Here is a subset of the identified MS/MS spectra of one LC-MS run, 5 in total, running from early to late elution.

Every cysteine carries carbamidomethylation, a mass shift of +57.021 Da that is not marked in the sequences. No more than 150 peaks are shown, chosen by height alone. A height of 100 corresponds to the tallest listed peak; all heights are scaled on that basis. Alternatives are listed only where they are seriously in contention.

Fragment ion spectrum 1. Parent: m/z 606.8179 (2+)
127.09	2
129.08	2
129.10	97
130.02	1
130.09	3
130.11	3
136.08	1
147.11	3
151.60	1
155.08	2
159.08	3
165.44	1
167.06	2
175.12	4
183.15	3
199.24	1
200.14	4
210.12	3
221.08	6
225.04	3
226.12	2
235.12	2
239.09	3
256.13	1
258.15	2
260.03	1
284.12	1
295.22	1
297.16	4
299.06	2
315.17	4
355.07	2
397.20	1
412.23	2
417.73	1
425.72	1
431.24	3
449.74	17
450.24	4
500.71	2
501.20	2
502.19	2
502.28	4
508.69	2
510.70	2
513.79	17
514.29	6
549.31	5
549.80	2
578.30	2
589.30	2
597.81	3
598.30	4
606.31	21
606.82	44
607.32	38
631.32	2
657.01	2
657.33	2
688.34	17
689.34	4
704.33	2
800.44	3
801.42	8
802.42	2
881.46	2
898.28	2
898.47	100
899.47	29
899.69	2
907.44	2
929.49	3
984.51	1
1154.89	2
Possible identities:
1) DAKPLGEAGAAGR, probability 99%
Assignments:
159.08  a2
175.12  y1
200.14  int. AK
297.16  b3-H2O
315.17  b3
431.24  y5
449.74  y10^2+
450.24  y10^2+ M+1
502.28  y6
513.79  y11^2+
514.29  y11^2+ M+1
549.31  y12^2+
597.81  precursor-H2O^2+
598.30  precursor-NH3^2+
606.82  precursor^2+
607.32  precursor^2+ M+1
631.32  y7
688.34  y8
689.34  y8 M+1
801.42  y9
898.47  y10
899.47  y10 M+1

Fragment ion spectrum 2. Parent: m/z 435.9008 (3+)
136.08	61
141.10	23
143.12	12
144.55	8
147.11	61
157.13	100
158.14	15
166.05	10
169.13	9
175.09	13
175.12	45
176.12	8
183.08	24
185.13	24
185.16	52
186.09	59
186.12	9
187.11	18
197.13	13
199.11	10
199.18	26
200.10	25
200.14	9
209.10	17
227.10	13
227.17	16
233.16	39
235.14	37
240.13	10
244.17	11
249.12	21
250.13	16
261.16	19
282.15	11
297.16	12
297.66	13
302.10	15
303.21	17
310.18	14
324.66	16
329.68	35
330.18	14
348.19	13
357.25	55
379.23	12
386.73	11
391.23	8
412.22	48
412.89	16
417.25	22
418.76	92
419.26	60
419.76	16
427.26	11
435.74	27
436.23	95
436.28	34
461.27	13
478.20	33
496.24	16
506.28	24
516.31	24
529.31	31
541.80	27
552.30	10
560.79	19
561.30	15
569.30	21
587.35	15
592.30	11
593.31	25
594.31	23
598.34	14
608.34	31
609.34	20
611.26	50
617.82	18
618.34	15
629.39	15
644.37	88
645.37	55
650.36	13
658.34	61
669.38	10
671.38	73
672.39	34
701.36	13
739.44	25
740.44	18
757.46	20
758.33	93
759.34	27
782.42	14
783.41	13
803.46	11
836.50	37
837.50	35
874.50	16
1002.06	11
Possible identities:
1) APQDHIGAVLER, probability 99%
Assignments:
141.10  a2
175.12  y1
176.12  y1 M+1
297.16  b3
379.23  y7^2+
412.22  y11^3+
417.25  y3
516.31  y4
560.79  y10-NH3^2+
561.30  y10-NH3^2+ M+1
569.30  y10^2+
587.35  y5
617.82  y11^2+
644.37  y6
739.44  y7-H2O
740.44  y7-H2O M+1
757.46  y7

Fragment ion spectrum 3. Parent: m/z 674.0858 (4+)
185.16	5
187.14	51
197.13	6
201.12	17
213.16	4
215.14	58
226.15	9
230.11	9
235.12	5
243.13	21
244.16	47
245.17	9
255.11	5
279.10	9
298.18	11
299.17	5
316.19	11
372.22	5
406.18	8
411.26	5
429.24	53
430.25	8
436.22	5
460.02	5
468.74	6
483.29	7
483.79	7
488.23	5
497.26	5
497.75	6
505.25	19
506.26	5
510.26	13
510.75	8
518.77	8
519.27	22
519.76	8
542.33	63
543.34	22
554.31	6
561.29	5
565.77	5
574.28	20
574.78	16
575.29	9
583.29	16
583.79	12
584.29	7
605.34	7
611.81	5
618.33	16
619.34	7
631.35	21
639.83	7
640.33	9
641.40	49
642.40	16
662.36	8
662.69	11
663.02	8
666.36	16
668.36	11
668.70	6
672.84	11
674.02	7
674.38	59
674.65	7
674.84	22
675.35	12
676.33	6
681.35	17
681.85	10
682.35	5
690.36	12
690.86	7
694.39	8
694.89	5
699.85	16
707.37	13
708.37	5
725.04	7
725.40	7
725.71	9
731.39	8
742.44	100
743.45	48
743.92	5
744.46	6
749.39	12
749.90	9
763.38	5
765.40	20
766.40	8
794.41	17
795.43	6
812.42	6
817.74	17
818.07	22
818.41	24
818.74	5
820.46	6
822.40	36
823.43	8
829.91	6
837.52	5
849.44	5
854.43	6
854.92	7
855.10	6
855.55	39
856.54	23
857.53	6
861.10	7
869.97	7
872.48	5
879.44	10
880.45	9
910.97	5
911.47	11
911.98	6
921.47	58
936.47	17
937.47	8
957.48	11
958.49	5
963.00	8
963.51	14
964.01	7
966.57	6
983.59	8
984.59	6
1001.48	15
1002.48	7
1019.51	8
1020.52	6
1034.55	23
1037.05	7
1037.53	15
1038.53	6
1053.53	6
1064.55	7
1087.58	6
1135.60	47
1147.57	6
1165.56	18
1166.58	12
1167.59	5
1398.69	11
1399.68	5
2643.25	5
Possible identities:
1) IEYDTFGELKVPTDKYYGAQTVR, probability 90%
Assignments:
215.14  a2
243.13  b2
631.35  y6
699.85  y12^2+
725.04  y19^3+
749.39  y13^2+
749.90  y13^2+ M+1
763.38  y20^3+
794.41  y7
817.74  y21^3+
818.07  y21^3+ M+1
818.41  y21^3+ M+2
818.74  y21^3+ M+3
869.97  y15^2+
957.48  y8
958.49  y8 M+1
963.00  y17^2+
963.51  y17^2+ M+1
964.01  y17^2+ M+2
1398.69  y12
1399.68  y12 M+1

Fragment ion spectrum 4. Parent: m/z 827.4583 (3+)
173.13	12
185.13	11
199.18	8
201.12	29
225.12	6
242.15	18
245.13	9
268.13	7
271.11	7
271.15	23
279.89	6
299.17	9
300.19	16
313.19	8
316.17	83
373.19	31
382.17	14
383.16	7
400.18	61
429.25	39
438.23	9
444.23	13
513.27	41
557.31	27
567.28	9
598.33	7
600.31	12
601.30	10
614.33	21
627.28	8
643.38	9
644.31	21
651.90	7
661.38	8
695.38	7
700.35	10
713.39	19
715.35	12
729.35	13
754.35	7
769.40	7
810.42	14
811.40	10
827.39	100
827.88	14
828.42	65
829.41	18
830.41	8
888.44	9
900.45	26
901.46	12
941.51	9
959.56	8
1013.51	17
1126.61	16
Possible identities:
1) SLVLTFPAEPSVLLLADLYYQK, probability 90%
Assignments:
173.13  a2
201.12  b2
300.19  b3
438.23  y3
601.30  y4
643.38  b6-H2O
661.38  b6
713.39  y12^2+
811.40  y6-H2O
829.41  y6
830.41  y6 M+1
900.45  y7
1013.51  y8
1126.61  y9

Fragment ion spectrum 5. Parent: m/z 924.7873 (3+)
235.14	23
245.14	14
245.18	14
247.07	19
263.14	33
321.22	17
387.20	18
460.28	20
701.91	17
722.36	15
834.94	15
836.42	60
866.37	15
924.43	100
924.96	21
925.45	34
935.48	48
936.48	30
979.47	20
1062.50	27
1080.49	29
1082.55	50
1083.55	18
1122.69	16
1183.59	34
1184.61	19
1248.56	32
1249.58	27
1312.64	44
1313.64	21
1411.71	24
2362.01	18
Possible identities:
1) YVMDVEEITPAIVETFVNDFLAEK, probability 99%
Assignments:
235.14  a2
263.14  b2
460.28  y4
722.36  y6
836.42  y7
866.37  b7
935.48  y8
936.48  y8 M+1
1062.50  b9-H2O
1080.49  b9
1082.55  y9
1083.55  y9 M+1
1183.59  y10
1184.61  y10 M+1
1248.56  b11
1312.64  y11
1313.64  y11 M+1
1411.71  y12

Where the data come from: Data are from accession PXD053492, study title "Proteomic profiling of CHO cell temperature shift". Organism(s): Cricetulus griseus. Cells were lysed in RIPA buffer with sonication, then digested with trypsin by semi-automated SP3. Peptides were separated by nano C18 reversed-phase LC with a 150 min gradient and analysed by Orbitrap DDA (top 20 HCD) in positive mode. Experimental condition: strain: CHO-K1 (monoclonal antibody producing); material: cells; medium: SFM-II; treatment: temperature shift to 31 °C. Proteolysis was carried out with trypsin. Spectra were recorded on Orbitrap Eclipse using HCD fragmentation.